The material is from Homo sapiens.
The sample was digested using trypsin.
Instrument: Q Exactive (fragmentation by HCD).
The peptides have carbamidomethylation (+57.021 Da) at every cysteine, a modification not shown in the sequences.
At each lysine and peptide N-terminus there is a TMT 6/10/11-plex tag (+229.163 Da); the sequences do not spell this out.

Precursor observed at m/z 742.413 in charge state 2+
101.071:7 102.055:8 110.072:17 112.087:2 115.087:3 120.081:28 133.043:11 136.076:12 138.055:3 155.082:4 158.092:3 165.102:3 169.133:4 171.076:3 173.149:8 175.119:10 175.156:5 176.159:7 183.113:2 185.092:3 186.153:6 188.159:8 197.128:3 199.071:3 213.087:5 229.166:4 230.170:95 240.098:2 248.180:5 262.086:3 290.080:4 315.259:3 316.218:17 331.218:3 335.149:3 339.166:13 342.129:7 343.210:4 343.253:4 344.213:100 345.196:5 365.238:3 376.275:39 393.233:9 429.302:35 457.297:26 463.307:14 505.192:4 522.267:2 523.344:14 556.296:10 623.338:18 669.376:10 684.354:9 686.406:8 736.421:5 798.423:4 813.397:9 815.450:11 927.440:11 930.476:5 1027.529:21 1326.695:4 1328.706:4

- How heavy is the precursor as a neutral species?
  1482.811 Da, calculated as (m/z − 1.00728) × 2.

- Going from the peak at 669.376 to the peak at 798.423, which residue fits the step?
  They sit 129.047 apart, and that matches glutamate (E) (residue mass 129.043).

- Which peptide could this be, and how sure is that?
  NIPDEYFK
How sure: very high

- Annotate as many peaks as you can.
  immonium E 102.055 | immonium F 120.081 | immonium Y 136.076 | internal-PD-28 185.092 | internal-PD 213.087 | whole tag 230.170 | a_1 316.218 | internal-PDE 342.129 | b_1 344.213 | y_1 376.275 | a_2 429.302 | b_2 457.297 | internal-PDEY 505.192 | y_2 523.344 | b_4 669.376 | y_3 686.406 | b_5 798.423 | y_4 815.450 | y_5 930.476 | y_6 1027.529

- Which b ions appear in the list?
  b1, b2, b4 and b5.

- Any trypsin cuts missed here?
  Zero.